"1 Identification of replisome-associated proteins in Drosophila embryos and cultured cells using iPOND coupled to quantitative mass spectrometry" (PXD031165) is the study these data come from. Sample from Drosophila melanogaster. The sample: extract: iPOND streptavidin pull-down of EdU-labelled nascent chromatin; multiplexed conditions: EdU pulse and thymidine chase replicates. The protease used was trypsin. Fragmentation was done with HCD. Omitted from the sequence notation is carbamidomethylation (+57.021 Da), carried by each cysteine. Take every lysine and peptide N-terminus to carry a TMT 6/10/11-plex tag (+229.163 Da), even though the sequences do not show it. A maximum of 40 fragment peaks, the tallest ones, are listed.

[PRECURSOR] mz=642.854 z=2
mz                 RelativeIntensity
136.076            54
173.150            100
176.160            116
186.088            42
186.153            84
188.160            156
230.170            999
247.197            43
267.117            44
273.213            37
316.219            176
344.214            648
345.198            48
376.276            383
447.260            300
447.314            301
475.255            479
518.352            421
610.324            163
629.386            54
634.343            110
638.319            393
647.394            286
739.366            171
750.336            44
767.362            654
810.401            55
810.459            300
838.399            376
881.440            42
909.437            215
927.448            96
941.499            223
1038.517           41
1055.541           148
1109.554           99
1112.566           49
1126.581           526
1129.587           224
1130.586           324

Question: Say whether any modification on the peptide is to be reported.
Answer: No reportable modification.

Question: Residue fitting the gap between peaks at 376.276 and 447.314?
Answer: The gap amounts to 71.038; the matching residue is alanine (A) at residue mass 71.037.

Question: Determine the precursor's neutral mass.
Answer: 1283.693 Da, where the mass equals 2 times (m/z − 1.00728).

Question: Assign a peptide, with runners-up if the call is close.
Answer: NMYEAAK, 0.99

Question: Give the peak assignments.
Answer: 230.170: tag ion, 767.362: b4, 344.214: b1, 475.255: b2, 518.352: y3, 638.319: b3, 376.276: y1, 838.399: b5, 447.314: y2, 447.260: a2, 810.459: y5, 647.394: y4, 941.499: y6, 909.437: b6, 316.219: a1, 739.366: a4, 610.324: a3, 634.343: precursor-NH3(2+), 810.401: a5, 136.076: immonium Y, 629.386: y4-H2O, 750.336: b4-NH3, 881.440: a6

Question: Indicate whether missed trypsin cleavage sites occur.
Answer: No site was missed.